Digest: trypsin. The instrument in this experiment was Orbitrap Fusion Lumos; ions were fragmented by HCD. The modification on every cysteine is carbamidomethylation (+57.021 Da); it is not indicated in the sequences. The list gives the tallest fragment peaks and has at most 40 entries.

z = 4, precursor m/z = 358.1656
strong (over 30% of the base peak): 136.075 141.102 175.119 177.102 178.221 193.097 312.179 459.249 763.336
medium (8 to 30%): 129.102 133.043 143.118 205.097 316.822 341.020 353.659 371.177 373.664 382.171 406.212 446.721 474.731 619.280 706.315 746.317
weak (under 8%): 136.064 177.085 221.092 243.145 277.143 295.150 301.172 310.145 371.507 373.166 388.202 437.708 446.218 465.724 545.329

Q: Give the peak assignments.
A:
a2 177.102
imm. Y 136.075
internal GY-CO 193.097
y6 763.336
y1 175.119
y2 312.179
y3 459.249
y4 619.280
y6^2 382.171
y5 706.315
b2 205.097
imm. C(cam) 133.043
y5^2 353.659
y6-NH3^2 373.664
internal YK(+114.04) 406.212
y6-NH3 746.317
y6-H2O^2 373.166
y4^2 310.145
internal GY 221.092
y2-NH3 295.150

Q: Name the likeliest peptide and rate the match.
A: {"GFGYK(+114.04)GSCFHR": "99%"}